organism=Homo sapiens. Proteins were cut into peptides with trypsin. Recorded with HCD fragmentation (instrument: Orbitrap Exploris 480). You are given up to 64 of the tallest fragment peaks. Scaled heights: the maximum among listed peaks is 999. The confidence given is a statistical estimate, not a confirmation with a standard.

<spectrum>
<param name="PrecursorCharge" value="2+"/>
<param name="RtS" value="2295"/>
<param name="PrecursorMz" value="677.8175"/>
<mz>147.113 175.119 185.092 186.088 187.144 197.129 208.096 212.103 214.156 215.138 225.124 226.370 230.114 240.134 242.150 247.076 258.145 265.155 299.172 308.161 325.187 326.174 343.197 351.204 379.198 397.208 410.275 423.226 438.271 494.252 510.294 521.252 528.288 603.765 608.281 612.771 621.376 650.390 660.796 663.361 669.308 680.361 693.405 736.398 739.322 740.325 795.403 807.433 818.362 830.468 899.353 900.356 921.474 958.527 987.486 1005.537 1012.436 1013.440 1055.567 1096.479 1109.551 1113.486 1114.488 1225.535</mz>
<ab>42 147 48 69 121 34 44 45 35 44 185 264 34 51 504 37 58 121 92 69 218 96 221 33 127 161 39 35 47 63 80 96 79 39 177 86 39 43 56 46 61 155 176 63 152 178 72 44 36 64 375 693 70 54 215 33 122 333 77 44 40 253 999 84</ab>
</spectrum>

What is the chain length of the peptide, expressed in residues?
12 amino acid residues.

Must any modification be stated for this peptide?
Yes. Modification(s): carbamidomethylation on C5.

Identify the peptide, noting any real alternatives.
LQTIC[+57.0215]MSGTGMR
Estimated confidence: almost certain, 99%

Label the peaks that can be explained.
175.12 y(1)+; 214.16 a(2)+; 225.12 b(2)-NH3+; 242.15 b(2)+; 325.19 b(3)-H2O+; 326.17 b(3)-NH3+; 343.20 b(3)+; 438.27 b(4)-H2O+; 521.25 y(5)+; 608.28 y(6)+; 669.31 parent-NH3++; 739.32 y(7)+; 899.35 y(8)+; 1012.44 y(9)+; 1113.49 y(10)+